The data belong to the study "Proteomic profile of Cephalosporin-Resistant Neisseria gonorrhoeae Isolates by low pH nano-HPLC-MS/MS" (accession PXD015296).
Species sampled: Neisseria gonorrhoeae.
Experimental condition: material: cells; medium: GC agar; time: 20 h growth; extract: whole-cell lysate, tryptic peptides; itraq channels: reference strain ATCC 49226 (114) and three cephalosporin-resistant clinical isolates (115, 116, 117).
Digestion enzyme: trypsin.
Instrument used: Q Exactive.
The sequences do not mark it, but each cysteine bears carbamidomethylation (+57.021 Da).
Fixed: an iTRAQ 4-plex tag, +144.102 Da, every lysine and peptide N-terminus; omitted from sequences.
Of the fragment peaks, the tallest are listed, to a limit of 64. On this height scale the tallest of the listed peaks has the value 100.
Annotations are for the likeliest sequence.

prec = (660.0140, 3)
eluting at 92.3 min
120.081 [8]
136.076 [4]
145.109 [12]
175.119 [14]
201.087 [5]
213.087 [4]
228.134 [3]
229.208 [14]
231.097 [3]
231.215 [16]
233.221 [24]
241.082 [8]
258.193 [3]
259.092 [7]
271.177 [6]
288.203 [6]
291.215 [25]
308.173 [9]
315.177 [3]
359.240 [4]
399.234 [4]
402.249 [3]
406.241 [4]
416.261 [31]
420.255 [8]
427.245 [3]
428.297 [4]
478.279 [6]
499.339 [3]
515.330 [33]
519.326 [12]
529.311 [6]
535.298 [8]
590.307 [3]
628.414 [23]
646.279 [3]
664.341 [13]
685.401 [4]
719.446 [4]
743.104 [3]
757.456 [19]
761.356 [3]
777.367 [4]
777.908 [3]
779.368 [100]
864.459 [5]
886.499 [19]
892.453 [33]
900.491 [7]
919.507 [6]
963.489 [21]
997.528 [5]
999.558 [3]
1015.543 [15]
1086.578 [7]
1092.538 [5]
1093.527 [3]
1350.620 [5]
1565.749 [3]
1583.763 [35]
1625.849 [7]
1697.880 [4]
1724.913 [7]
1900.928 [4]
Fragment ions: y1 = 175.119, y2 = 288.203, y3 = 359.240, y4 = 416.261, y5 = 515.330, y6 = 628.414, y7 = 757.456, y8 = 886.499, y9 = 1015.543, y10 = 1086.578, b1 = 308.173, b3 = 478.279, b4 = 535.298, b5 = 664.341, b6 = 779.368, b7 = 892.453, b8 = 963.489, b9 = 1092.538, b11 = 1350.620, y2-NH3 = 271.177, y4-NH3 = 399.234, y9-H2O = 997.528, b6-H2O = 761.356, a7 = 864.459, int. AE = 201.087, int. LGG = 228.134, int. EE-CO = 231.097, int. EE-H2O = 241.082, int. EE = 259.092, imm Y = 136.076, intact tag = 145.109
ID: YLGGEDLAEEEIVGALR 0.99
Monoisotopic mass: 1977.0177 Da | Explained intensity: 64% | Protein: Elongation factor G (fusA, Q5F5S3) | Organism: Neisseria gonorrhoeae